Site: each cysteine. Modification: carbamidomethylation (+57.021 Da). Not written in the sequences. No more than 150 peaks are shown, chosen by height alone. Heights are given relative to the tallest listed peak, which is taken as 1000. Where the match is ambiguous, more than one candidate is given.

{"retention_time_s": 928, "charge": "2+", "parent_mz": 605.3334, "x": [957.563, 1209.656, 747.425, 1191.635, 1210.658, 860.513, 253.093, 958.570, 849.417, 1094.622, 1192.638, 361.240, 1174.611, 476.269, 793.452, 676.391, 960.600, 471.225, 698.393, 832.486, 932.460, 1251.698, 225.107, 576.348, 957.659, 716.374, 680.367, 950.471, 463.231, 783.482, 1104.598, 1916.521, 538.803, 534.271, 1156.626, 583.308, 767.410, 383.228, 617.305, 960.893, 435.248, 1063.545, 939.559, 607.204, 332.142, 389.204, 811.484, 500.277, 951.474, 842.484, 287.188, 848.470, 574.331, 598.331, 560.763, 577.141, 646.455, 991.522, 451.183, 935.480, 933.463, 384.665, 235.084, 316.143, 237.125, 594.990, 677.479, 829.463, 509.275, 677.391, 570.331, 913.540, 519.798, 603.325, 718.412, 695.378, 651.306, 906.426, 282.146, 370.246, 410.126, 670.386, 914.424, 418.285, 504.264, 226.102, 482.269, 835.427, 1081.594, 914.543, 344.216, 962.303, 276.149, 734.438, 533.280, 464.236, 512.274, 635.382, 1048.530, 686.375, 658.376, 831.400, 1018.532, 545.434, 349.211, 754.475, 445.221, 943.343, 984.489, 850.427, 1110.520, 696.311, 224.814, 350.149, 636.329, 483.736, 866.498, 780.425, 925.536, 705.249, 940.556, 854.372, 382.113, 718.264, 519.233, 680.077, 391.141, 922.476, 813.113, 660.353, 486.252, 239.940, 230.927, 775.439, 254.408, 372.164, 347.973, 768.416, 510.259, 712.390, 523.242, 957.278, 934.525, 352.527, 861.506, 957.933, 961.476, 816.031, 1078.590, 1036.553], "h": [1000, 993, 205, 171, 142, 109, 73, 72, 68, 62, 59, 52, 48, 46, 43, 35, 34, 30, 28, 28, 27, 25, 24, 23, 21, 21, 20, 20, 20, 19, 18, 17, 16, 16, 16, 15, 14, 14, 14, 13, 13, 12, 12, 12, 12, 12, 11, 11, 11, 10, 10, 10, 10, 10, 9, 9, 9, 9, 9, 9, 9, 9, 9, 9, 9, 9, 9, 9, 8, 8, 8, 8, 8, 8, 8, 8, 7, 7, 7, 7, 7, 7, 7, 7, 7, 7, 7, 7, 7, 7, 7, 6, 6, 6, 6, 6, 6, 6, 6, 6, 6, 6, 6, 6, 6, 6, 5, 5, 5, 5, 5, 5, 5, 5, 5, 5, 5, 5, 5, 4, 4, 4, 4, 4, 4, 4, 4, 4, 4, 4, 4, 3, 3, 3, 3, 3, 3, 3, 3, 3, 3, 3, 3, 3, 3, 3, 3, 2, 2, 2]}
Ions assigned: 361.24 -> y3 | 476.27 -> y4 | 676.39 -> y6 | 747.43 -> y7 | 860.51 -> y8 | 957.56 -> y9 | 1094.62 -> y10 | 253.09 -> b2 | 350.15 -> b3 | 463.23 -> b4 | 534.27 -> b5 | 849.42 -> b8 | 950.47 -> b9 | 1063.55 -> b10 | 344.22 -> y3-NH3 | 658.38 -> y6-H2O | 939.56 -> y9-H2O | 538.80 -> y10-H2O++ | 235.08 -> b2-H2O | 332.14 -> b3-H2O | 445.22 -> b4-H2O | 617.31 -> b6-H2O | 716.37 -> b7-H2O | 831.40 -> b8-H2O | 932.46 -> b9-H2O | 1209.66 -> p | 383.23 -> int PIAT | 464.24 -> b4 isotope | 677.39 -> y6 isotope | 850.43 -> b8 isotope | 933.46 -> b9-H2O isotope | 940.56 -> y9-H2O isotope | 951.47 -> b9 isotope | 958.57 -> y9 isotope | 1210.66 -> p isotope
Rank 1: DHPIATVDTLK, 99%
Modified residues: none
Elemental formula: C53H88N14O18
Mass error: +10.0 ppm
Share of listed intensity explained: 71%
Backbone bonds with an ion: 9 of 10
Precursor neutral mass: 1208.652 Da
Order taken from the database: T6-V7

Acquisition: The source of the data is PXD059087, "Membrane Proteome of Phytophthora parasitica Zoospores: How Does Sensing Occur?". The biological material was derived from Phytophthora nicotianae. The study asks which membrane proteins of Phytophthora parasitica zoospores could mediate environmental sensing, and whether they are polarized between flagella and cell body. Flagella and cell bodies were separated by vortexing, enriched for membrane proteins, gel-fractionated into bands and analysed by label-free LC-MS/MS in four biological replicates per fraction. Sample conditions: material: zoospore flagella membrane fraction; time: zoospore stage; medium: V8 liquid medium, then 2% water agar for 7 days, zoospores released in water; extract: membrane-enriched (Mem-PER), SDS-PAGE gel band in-gel tryptic digest. Proteolytic enzyme: trypsin. What were the spectra measured on? timsTOF Pro.